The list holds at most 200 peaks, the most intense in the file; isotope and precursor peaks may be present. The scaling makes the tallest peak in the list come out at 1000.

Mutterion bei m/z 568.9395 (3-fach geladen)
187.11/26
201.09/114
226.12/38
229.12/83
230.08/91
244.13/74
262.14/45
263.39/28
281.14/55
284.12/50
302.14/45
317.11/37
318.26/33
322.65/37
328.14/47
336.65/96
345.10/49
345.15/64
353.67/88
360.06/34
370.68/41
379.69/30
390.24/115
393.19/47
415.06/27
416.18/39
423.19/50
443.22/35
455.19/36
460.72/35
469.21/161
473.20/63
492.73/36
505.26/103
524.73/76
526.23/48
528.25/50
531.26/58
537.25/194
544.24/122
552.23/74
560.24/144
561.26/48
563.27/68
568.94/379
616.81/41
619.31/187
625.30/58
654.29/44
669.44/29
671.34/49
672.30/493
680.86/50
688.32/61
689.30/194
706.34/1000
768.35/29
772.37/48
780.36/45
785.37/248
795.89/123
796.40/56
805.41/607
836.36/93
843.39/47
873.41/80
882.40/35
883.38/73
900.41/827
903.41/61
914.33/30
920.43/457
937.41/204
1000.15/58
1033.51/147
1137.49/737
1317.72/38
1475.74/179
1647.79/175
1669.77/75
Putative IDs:
1. GGDDKAQLDVSNDKDK [0.99]
Elemental formula: C68H113N21O30
Monoisotopic mass: 1703.7962 Da
Precursor error: +0.3 ppm
Share of listed intensity explained: 67%
Backbone bonds with an ion: 14 of 15
Precursor neutral mass: 1703.797 Da
Assignments: y3-NH3^2 at 187.11, int. LD at 229.12, b3 at 230.08, y2-H2O at 244.13, y2 at 262.14, int. DVS-H2O at 284.12, int. DVS at 302.14, a4 at 317.11, b7-NH3^2 at 328.14, b7^2 at 336.65, b4 at 345.10, y6^2 at 353.67, y3 at 390.24, b8^2 at 393.19, int. GDDK at 416.18, int. DKAQ at 443.22, b5-H2O at 455.19, y8^2 at 460.72, b5 at 473.20, y4 at 505.26, b6-H2O at 526.23, b6 at 544.24, precursor-NH3^3 at 563.27, precursor^3 at 568.94, y11^2 at 616.81, y5 at 619.31, b7-H2O at 654.29, b7 at 672.30, y12^2 at 680.86, y6-H2O at 688.32, y6 at 706.34, b8-NH3 at 768.35, b8 at 785.37, y14^2 at 795.89, y7 at 805.41, b9-H2O at 882.40, b9-NH3 at 883.38, b9 at 900.41, y8-NH3 at 903.41, y8 at 920.43, y9 at 1033.51, y13 at 1475.74, y15 at 1647.79

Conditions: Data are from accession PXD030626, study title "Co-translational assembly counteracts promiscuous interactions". The sample is from Saccharomyces cerevisiae. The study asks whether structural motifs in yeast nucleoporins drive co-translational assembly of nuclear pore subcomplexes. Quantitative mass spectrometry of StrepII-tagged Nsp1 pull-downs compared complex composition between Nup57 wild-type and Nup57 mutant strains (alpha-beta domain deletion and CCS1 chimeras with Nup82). Strep-Tactin affinity pull-down eluates reduced (TCEP), alkylated (IAA), S-trap tryptic digestion, OASIS desalting; nano-LC C18 (50 cm) 90 min gradient, data-dependent HCD on Orbitrap Fusion Lumos. Sample details: material: affinity pull-down eluate. The protease used was trypsin. Tandem mass spectra were obtained on Orbitrap Fusion Lumos. Fragment peaks have been charge-reduced to 1+ wherever their charge could be determined.